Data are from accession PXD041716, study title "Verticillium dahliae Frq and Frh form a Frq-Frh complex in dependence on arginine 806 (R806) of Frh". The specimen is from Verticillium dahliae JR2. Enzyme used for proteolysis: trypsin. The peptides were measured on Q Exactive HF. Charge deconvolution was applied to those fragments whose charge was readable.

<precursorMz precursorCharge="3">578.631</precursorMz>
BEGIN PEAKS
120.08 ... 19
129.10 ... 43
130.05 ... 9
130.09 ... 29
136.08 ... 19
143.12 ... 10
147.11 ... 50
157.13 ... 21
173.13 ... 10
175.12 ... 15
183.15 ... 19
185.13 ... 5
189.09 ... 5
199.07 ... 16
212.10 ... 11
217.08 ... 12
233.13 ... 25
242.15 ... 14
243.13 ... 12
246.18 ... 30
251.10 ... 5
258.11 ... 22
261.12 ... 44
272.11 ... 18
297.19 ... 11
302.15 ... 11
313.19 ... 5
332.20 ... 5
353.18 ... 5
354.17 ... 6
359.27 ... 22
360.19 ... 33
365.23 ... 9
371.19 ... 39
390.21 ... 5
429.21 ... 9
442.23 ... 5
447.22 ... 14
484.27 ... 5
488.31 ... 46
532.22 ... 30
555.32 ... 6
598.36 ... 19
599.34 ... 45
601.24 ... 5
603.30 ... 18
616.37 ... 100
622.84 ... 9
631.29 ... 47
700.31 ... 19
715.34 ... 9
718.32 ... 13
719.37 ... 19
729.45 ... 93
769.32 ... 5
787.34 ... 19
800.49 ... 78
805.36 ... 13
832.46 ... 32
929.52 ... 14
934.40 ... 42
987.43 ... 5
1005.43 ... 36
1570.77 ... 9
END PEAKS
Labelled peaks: 616.37 is y5, 729.45 is y6, 800.49 is y7, 147.11 is y1, 631.29 is b5, 488.31 is y4, 599.34 is y5-NH3, 261.12 is internal PY, 129.10 is y1-H2O, 934.40 is b8, 371.19 is internal LQE, 1005.43 is b9, 360.19 is internal PYV, 532.22 is b4, 246.18 is y2, 130.09 is y1-NH3, 233.13 is internal PY-CO, 359.27 is y3, 258.11 is internal QE, 157.13 is internal AL-CO, 700.31 is b6-H2O, 598.36 is y5-H2O, 787.34 is b7-H2O, 136.08 is Y immonium, 603.30 is a5, 272.11 is b2, 199.07 is internal SE-H2O, 242.15 is internal LQ, 447.22 is internal PYVS, 929.52 is y8, 718.32 is b6, 805.36 is b7, 243.13 is internal EL, 217.08 is internal SE, 365.23 is y6++, 189.09 is internal SE-CO, 484.27 is internal LQEL, 185.13 is internal AL, 442.23 is internal EALQ, 987.43 is b9-H2O, 353.18 is internal LQE-H2O, 313.19 is internal ALQ
Sequence: C[Pyro-carbamidomethyl]KPYVSSEALQELVK [75%]
Measured neutral mass: 1732.871 Da